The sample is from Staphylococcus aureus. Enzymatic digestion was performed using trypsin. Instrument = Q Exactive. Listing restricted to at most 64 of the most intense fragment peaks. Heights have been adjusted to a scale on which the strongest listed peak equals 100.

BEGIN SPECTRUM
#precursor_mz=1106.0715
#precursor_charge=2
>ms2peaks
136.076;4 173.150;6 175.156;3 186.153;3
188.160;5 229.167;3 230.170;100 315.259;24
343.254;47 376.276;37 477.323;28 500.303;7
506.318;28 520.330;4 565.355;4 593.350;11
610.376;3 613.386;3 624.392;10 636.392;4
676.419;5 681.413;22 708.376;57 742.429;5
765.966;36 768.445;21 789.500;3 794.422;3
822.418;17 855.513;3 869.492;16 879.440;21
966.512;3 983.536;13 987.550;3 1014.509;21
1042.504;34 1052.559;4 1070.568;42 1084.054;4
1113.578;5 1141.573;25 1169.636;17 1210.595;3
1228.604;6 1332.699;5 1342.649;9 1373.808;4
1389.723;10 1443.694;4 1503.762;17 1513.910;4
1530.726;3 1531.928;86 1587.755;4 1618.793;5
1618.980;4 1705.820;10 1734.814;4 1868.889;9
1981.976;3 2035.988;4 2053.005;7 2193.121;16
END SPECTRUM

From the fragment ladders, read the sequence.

The precursor ion (m/z 1106.0715, charge 2+) has a neutral mass of 2210.128 Da.

Start at 19.018 (water plus a proton) and follow the y series from the C-terminus:
y1 376.276: +357.258 = K(+229.16)
y2 477.323: +101.047 = T
y3 624.392: +147.069 = F
y4 681.413: +57.021 = G
y5 768.445: +87.032 = S
y6 869.492: +101.047 = T
y7 983.536: +114.044 = N
y8 1070.568: +87.032 = S
y9 1169.636: +99.068 = V
y10 1332.699: +163.063 = Y
y11 1389.723: +57.024 = G
y12 1503.762: +114.039 = N
y13 1618.793: +115.031 = D
y14 1705.820: +87.027 = S
y15 1868.889: +163.069 = Y
Final y -> MH+: 342.25 = L/I with the terminal +229.16

Reading from the N-terminal end, the b series starts at a proton (1.007):
b1 343.254: +342.247 = L/I with the terminal +229.16
b2 506.318: +163.064 = Y
b3 593.350: +87.032 = S
b4 708.376: +115.026 = D
b5 822.418: +114.042 = N
b6 879.440: +57.022 = G
b7 1042.504: +163.064 = Y
b8 1141.573: +99.069 = V
b9 1228.604: +87.031 = S
b10 1342.649: +114.045 = N
b11 1443.694: +101.045 = T
b12 1530.726: +87.032 = S
b13 1587.755: +57.029 = G
b14 1734.814: +147.059 = F
MH+ - H2O - last b ion: 458.31 = a mass that would fit K(+229.16) + T

The sequence assigned to this spectrum is [TMT6plex]-LYSDNGYVSNTSGFTK[TMT6plex], and its computed mass is 2210.126 Da. Telling L from I takes more than these masses.

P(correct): 99%
Peak labels: {"y1": 376.276, "y2": 477.323, "y3": 624.392, "y4": 681.413, "y5": 768.445, "y6": 869.492, "y7": 983.536, "y8": 1070.568, "y9": 1169.636, "y10": 1332.699, "y11": 1389.723, "y12": 1503.762, "y13": 1618.793, "y14": 1705.820, "y15": 1868.889, "b1": 343.254, "b2": 506.318, "b3": 593.350, "b4": 708.376, "b5": 822.418, "b6": 879.440, "b7": 1042.504, "b8": 1141.573, "b9": 1228.604, "b10": 1342.649, "b11": 1443.694, "b12": 1530.726, "b13": 1587.755, "b14": 1734.814, "y7-17": 966.512, "y8-18": 1052.559, "b9-18": 1210.595, "a1": 315.259, "a3": 565.355, "a5": 794.422, "a7": 1014.509, "a8": 1113.578, "imm Y": 136.076, "tag ion": 230.170}